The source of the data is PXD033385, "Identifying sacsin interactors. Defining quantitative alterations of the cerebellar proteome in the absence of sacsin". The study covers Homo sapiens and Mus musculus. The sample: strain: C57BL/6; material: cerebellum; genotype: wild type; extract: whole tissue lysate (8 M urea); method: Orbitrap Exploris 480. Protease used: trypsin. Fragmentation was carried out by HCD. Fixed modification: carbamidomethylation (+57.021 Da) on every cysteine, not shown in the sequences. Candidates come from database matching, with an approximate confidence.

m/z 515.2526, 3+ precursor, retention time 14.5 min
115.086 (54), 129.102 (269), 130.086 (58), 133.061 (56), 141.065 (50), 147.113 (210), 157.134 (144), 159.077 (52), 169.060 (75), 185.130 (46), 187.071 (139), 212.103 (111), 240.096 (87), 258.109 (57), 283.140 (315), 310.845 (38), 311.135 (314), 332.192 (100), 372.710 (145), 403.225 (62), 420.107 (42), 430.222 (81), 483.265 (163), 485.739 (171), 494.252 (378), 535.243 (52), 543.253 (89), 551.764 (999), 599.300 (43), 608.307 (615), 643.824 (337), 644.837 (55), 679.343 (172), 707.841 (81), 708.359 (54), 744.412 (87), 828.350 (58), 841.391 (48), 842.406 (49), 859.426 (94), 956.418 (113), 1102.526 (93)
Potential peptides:
1. EGAALDQDNRAAGQK [0.99]
Mods: none; Elemental formula: C61H102N22O25; Explained intensity: 76%; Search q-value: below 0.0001; Protein's organism: Mus musculus; Order not fixed by the main ion series: E1-G2, N9-A11, G13-Q14
Peak assignments: [(147.113, "y1"), (332.192, "y3"), (403.225, "y4"), (744.412, "y7"), (372.710, "y7²⁺"), (859.426, "y8"), (430.222, "y8²⁺"), (494.252, "y9²⁺"), (1102.526, "y10"), (551.764, "y10²⁺"), (608.307, "y11²⁺"), (643.824, "y12²⁺"), (679.343, "y13²⁺"), (187.071, "b2"), (258.109, "b3"), (129.102, "y1-H2O"), (130.086, "y1-NH3"), (842.406, "y8-NH3"), (485.739, "y9-NH3²⁺"), (543.253, "y10-NH3²⁺"), (599.300, "y11-H2O²⁺"), (169.060, "b2-H2O"), (240.096, "b3-H2O"), (311.135, "b4-H2O"), (159.077, "a2")]